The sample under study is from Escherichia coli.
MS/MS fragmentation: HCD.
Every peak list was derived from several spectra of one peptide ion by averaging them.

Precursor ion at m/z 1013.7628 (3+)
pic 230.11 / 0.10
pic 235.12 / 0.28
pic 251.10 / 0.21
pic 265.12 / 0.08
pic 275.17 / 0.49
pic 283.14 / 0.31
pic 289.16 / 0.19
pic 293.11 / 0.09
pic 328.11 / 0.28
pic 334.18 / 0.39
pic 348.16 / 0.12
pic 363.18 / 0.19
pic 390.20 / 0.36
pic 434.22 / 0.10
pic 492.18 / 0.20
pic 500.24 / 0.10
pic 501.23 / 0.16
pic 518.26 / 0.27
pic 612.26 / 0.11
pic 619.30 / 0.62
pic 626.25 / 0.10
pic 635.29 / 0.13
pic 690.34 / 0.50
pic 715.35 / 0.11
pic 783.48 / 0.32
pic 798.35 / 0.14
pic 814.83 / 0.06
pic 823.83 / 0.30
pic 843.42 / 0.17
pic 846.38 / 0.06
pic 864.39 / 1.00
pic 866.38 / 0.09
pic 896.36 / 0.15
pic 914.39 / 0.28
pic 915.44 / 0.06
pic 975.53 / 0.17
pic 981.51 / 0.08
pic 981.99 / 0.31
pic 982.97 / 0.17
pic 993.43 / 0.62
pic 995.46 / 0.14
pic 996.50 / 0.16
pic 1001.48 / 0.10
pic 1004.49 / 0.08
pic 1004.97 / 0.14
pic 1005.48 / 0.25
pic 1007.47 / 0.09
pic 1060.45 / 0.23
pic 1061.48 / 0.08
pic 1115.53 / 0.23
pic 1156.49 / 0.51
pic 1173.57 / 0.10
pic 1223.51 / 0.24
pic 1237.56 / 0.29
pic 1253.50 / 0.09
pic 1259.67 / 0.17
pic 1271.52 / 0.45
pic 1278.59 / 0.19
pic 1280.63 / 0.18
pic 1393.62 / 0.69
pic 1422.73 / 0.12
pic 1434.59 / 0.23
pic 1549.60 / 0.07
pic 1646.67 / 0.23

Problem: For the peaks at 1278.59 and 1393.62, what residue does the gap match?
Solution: They sit 115.03 apart, and that matches aspartate (D) (residue mass 115.03).

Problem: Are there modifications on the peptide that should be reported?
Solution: Yes, it is modified: propionamide on C19.

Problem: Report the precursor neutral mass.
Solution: It comes to 3038.267 Da, via (m/z − 1.00728) × 3.

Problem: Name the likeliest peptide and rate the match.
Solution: AVYFPHQASNYDPDYDYEC[Propionamide]ATQDGAK (0.99)

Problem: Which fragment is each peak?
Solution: 230.11 [int TQ] | 235.12 [int PH] | 265.12 [int YE-CO] | 275.17 [y3] | 293.11 [int YE] | 328.11 [int DPD] | 334.18 [b3] | 363.18 [int PHQ] | 390.20 [y4] | 434.22 [int PHQA] | 500.24 [y5-H2O] | 518.26 [y5] | 619.30 [y6] | 635.29 [int PHQASN] | 690.34 [y7] | 715.35 [b6] | 814.83 [y14-H2O++] | 823.83 [y14++] | 843.42 [b7] | 846.38 [y8-H2O] | 864.39 [y8] | 993.43 [y9] | 1001.48 [b9] | 1115.53 [b10] | 1156.49 [y10] | 1253.50 [y11-H2O] | 1271.52 [y11] | 1278.59 [b11] | 1393.62 [b12] | 1434.59 [y12] | 1549.60 [y13] | 1646.67 [y14]

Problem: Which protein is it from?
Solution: Outer membrane protein assembly factor BamA (bamA, P0A940), residues 672 to 697.

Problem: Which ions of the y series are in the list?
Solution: y3, y4, y5, y6, y7, y8, y9, y10, y11, y12, y13 and y14.

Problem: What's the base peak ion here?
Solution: m/z 864.39 is assigned as y8, that is, the last 8 residues (CATQDGAK), charge 1+.